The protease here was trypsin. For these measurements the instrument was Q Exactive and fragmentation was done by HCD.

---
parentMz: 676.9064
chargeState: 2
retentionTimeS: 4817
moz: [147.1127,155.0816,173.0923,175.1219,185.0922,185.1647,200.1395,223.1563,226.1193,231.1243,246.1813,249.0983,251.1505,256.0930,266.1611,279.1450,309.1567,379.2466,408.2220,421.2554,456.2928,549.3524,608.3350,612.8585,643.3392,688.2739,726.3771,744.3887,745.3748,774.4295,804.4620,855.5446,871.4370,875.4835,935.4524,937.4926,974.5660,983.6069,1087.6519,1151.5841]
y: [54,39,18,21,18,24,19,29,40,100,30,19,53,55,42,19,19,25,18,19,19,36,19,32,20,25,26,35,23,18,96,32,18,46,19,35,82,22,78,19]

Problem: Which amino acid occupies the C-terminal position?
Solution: Lysine, i.e. K.

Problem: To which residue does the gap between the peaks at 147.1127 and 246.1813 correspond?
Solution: Between the peaks lies a gap of 99.0686, matching valine (V), for which the residue mass is 99.0684.

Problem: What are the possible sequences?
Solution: KHLGLPVFNTVK - confident

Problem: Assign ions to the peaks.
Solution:
147.1127 → y1+
246.1813 → y2+
266.1611 → b2+
379.2466 → b3+
421.2554 → int(HLGL)
549.3524 → b5+
608.3350 → y5+
612.8585 → y11++
804.4620 → y7+
974.5660 → y9+
1087.6519 → y10+

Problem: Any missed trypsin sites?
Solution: 1; cleavage was missed after K1.

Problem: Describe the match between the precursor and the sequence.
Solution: +0.5 ppm, based on a calculated m/z of 676.9061.

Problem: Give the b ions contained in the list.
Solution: b2, b3 and b5.